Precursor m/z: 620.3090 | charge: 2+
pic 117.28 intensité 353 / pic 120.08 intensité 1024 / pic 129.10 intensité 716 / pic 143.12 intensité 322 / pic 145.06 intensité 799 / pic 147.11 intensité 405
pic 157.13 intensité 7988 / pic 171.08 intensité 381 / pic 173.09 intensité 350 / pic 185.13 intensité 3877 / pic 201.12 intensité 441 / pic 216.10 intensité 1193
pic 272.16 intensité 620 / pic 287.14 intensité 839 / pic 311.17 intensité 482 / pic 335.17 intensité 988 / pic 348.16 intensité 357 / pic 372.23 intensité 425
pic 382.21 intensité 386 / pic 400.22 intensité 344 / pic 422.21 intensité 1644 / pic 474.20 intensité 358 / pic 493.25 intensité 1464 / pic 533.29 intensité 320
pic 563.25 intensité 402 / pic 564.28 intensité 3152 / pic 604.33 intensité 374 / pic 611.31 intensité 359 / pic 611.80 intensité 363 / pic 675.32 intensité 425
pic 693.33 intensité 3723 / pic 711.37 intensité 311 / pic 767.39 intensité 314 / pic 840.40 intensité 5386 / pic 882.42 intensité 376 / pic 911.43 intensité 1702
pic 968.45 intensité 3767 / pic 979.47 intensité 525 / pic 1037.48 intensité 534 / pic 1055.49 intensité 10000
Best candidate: ALSGAFEAASGMK, firm, 99%
Chemical formula: C53H86N14O18S | Monoisotopic mass: 1238.5965 Da | Mass error: +5.6 ppm | Share of listed intensity explained: 92% | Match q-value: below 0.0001 | From protein: Uncharacterized protein (DVU_1005, Q72DC4) | Residues: 244-256 | Protein's organism: Nitratidesulfovibrio vulgaris | Precursor neutral mass: 1238.603 Da | Order not shown by the fragments: A1-L2, G11-M12
Peaks accounted for:
120.08	F immonium
129.10	y1-H2O
145.06	internal SG
147.11	y1
157.13	a2
185.13	b2
201.12	internal LS
216.10	internal SGA
272.16	b3
287.14	internal AASG
311.17	b4-H2O
335.17	y3
348.16	internal AFE
372.23	a5
382.21	b5-H2O
400.22	b5
422.21	y4
493.25	y5
564.28	y6
611.31	precursor-H2O^2
611.80	precursor-H2O^2 isotope
675.32	y7-H2O
693.33	y7
840.40	y8
911.43	y9
968.45	y10
1037.48	y11-H2O
1055.49	y11

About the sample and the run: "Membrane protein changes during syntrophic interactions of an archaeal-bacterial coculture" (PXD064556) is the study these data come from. Species in the dataset: Nitratidesulfovibrio vulgaris str. Hildenborough and Methanococcus maripaludis S2. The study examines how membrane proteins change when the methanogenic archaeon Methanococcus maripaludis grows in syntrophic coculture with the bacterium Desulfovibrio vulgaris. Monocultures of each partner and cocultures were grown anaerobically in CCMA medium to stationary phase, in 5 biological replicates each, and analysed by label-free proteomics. The sample: material: whole cells; medium: CCMA medium, anaerobic, 37 °C; time: stationary phase. Protein digestion was performed with trypsin. Instrument: Orbitrap Exploris 480; fragmentation: HCD.